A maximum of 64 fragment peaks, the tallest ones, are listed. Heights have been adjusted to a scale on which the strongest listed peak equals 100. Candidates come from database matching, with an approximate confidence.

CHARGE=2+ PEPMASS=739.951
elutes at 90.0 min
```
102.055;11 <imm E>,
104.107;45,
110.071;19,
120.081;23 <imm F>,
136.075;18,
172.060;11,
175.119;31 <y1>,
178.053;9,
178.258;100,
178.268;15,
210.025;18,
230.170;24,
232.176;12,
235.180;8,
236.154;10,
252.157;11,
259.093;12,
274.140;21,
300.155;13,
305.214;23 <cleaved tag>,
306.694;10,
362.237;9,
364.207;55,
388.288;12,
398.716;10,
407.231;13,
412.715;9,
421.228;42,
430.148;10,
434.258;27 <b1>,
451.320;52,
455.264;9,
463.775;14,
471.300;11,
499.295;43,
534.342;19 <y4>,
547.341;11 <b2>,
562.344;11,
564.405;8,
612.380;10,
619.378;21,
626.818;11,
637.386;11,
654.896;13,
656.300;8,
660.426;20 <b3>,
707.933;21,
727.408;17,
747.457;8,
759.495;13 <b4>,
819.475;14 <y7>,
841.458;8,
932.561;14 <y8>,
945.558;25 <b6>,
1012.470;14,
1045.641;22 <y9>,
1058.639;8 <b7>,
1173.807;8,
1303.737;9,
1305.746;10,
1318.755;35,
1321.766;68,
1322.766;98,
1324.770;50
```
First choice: [+304.2071]-ELIVGEIFVR
Assignment confidence: 99%
Modifications: a TMTpro tag on the N-terminus
Formula: C63[13C]7H116N14[15N]2O18
Intensity explained: 19%
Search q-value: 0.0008
Order not shown by the fragments: G5-E6, F8-V9

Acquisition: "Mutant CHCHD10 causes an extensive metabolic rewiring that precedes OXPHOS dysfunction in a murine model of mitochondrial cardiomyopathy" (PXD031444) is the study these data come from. Species: Mus musculus. Experimental condition: material: heart. Digestion was done with trypsin. Fragmentation was carried out by HCD, with Orbitrap Fusion Lumos as the instrument.